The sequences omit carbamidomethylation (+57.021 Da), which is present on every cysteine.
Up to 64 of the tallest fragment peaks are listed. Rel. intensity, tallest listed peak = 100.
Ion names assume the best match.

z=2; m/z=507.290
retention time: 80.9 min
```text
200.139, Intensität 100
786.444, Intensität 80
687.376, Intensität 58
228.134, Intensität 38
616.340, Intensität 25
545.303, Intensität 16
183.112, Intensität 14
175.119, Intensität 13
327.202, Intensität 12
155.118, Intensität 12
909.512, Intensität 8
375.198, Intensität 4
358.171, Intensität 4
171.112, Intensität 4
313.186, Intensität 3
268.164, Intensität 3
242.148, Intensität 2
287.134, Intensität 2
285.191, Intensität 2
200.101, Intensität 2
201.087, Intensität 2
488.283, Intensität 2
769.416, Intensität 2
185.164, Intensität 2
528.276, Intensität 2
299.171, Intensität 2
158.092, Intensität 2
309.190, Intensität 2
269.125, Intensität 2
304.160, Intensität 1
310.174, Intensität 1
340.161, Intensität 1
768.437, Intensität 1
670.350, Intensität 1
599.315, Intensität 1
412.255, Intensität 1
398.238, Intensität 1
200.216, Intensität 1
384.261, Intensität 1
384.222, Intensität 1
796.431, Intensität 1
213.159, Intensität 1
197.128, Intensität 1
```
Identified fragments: [(175.119, "y1"), (304.160, "y2"), (375.198, "y3"), (488.283, "y4"), (545.303, "y5"), (616.340, "y6"), (687.376, "y7"), (786.444, "y8"), (228.134, "b2"), (327.202, "b3"), (398.238, "b4"), (158.092, "y1-NH3"), (287.134, "y2-NH3"), (358.171, "y3-NH3"), (528.276, "y5-NH3"), (599.315, "y6-NH3"), (670.350, "y7-NH3"), (768.437, "y8-H2O"), (769.416, "y8-NH3"), (309.190, "b3-H2O"), (310.174, "b3-NH3"), (200.139, "a2"), (171.112, "internal VA"), (185.164, "internal IV-CO"), (200.101, "internal AAG"), (201.087, "internal AE"), (213.159, "internal IV"), (242.148, "internal VAA"), (299.171, "internal VAAG"), (313.186, "internal AAGL")]
Top candidate: NIVAAGLAER 99%
Calculated mass: 1012.5665 Da; Share of listed intensity explained: 89%; Cleavages seen: 8 of 9; Precursor neutral mass: 1012.565 Da; Stretches of unproven order: N1-I2

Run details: The sample derives from Pseudomonas aeruginosa PAO1. Conditions of this sample: material: cells; medium: M9 minimal medium; time: 16 h (mid-log phase). The proteins underwent trypsin digestion. Measurements were performed with Q Exactive as the instrument.